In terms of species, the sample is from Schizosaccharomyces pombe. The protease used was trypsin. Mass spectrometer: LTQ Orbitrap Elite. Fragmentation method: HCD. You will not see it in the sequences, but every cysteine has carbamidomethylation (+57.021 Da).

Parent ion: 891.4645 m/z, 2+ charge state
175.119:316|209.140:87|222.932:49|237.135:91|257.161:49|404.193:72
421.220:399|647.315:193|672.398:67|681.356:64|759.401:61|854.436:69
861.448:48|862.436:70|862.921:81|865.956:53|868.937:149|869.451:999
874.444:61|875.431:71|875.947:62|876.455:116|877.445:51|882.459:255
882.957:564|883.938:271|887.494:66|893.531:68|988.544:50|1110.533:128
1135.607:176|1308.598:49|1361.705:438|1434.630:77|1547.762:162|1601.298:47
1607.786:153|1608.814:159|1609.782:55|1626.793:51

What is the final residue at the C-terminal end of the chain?
Arginine [R].

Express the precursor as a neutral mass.
First m/z − 1.00728, then × 2: 1780.914 Da.

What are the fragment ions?
175.119 = y1 | 672.398 = y6 | 887.494 = y8 | 988.544 = y9 | 1135.607 = y10 | 1361.705 = y12 | 681.356 = y12^2+ | 759.401 = y13^2+ | 421.220 = b3 | 647.315 = b5 | 1110.533 = b9 | 1607.786 = b14 | 257.161 = y2-NH3 | 404.193 = b3-NH3 | 882.459 = precursor-H2O^2+ | 882.957 = precursor-NH3^2+

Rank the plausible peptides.
TYRPEFTSQPTSLVR
ID confidence: 99%

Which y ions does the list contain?
y1, y6, y8, y9, y10, y12 and y13.

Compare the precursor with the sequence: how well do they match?
We calculate m/z 891.4627, so the error is +2.0 ppm.

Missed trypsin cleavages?
Missed sites: 0.